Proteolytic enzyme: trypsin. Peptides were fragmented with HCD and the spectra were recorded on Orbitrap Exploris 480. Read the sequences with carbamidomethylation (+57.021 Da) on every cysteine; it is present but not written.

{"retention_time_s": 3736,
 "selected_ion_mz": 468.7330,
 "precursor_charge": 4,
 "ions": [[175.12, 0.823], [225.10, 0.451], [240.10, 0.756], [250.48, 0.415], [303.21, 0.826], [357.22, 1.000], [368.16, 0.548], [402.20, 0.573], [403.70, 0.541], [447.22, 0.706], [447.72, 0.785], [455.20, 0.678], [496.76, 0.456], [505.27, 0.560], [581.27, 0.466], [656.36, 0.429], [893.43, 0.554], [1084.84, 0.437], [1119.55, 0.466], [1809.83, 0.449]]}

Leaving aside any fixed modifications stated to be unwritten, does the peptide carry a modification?
Modifications to report: none.

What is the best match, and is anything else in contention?
SHNELEGLVSSVDSDKR
ID confidence: 0.99

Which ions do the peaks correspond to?
y2+ at 303.21, y1+ at 175.12, y8++ M+1 at 447.72, y8++ at 447.22, y4+ at 505.27, y8+ at 893.43, y7++ at 403.70, b5+ at 581.27, y9++ at 496.76, b2+ at 225.10

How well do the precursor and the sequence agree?
Compared with the calculated m/z (468.7328), the error amounts to +0.4 ppm.

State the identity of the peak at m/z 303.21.
m/z 303.21: y2+, the last 2 residues (KR), charge 1+.